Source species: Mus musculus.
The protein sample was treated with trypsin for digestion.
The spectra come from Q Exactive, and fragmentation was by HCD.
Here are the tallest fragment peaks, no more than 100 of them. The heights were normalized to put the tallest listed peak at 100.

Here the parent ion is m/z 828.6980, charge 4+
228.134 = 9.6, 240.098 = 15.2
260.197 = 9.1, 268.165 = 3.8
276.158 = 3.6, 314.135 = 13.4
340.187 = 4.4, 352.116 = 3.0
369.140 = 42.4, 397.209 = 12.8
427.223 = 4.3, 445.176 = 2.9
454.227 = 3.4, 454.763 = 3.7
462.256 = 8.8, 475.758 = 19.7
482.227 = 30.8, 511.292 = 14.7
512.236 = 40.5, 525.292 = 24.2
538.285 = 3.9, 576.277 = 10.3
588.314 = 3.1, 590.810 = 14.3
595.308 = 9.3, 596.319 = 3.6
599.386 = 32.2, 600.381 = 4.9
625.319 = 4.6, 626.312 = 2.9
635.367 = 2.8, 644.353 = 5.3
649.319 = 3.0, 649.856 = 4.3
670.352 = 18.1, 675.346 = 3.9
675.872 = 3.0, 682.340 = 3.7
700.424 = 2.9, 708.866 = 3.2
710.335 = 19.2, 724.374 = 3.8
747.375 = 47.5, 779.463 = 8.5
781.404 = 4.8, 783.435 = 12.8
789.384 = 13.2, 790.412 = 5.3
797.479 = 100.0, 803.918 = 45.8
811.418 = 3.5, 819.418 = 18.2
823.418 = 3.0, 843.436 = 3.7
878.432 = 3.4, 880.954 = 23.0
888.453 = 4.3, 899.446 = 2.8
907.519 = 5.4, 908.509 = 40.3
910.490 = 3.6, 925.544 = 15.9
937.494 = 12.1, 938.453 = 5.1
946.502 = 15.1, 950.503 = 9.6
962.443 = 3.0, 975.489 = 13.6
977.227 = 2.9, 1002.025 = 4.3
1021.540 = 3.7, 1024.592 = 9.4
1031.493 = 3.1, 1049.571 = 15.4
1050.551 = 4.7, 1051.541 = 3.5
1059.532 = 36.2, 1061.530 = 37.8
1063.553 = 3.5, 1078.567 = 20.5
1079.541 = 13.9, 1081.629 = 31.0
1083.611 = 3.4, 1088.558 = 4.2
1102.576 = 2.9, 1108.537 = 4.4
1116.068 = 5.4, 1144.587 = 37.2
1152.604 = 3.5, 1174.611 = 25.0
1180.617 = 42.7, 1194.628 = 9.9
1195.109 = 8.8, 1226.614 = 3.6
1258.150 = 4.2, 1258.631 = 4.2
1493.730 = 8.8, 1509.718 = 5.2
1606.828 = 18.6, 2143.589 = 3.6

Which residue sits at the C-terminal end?
Lysine, i.e. K.

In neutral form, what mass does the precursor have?
The calculation (m/z − 1.00728) × 4 returns 3310.763 Da.

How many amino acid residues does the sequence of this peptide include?
30 residues.

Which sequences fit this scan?
VERIHISDVMPTDLPGLEDLGVQPTPLELK
Estimated probability: 0.99

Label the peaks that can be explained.
y2 +LK 260.197, y5 +PLE 599.386, y6 +T 700.424, y7 +P 797.479, y8 +Q 925.544, y10 +GV 1081.629, b5 635.367, b8 +ISD 950.503, b8++ 475.758, b9 +V 1049.571, b9++ 525.292, b10 +M 1180.617, b10++ 590.810, b13 +PTD 1493.730, b13++ 747.375, b14 +L 1606.828, b14++ 803.918, b16++ +PG 880.954, b17++ +L 937.494, b18++ +E 1002.025, b19++ +D 1059.532, b20++ +L 1116.068, b21++ +G 1144.587, b23++ +VQ 1258.150, y7-H2O 779.463, y8-H2O 907.519, y8-NH3 908.509, y8-NH3++ 454.763, b15-H2O++ 843.436, internal VQ 228.134, internal LPG 268.165, internal PTD 314.135, internal PLE 340.187, internal PGLE 397.209, internal MPTD 445.176, internal PGLED 512.236, internal PTPLE 538.285, internal PGLEDL 625.319